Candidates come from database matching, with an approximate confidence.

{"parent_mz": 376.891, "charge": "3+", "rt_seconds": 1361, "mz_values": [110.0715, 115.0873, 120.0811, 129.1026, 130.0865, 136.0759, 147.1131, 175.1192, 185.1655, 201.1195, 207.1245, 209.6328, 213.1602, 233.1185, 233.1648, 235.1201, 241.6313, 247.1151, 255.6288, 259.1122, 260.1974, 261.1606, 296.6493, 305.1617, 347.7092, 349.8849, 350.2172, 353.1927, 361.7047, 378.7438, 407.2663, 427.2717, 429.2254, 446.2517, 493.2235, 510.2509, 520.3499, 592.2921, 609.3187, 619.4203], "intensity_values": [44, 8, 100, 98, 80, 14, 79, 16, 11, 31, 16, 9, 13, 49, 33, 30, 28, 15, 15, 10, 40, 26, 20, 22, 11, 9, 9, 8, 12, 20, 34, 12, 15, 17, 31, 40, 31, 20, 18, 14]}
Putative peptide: KM(ox)PHVIFLK
Certainty: very high, 99%
Molecular formula: C54H89N13O11S | Intensity explained: 83% | Backbone bonds with an ion: 7 of 8 | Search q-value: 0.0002 | Residues the ladder does not order: K1-M2
Annotation: imm(F) 120.0811, y1-H2O 129.1026, y1-NH3 130.0865, y1 147.1131, imm(H) 110.0715, b4 510.2509, y2 260.1974, y3 407.2663, IF-CO internal 233.1648, b4-NH3 493.2235, y4 520.3499, PH internal 235.1201, IF internal 261.1606, b5²⁺ 305.1617, y6²⁺ 378.7438, b5-NH3²⁺ 296.6493, b5-NH3 592.2921, b5 609.3187, b4-CH4SO 446.2517, PH-CO internal 207.1245, b4²⁺ 255.6288, b4-NH3²⁺ 247.1151, y5 619.4203, VI internal 213.1602, y7²⁺ 427.2717, b6²⁺ 361.7047, VI-CO internal 185.1655, b2-NH3 259.1122, HVI internal 350.2172, b6-NH3²⁺ 353.1927

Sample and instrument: Digestion enzyme: trypsin. Fragmentation used: HCD.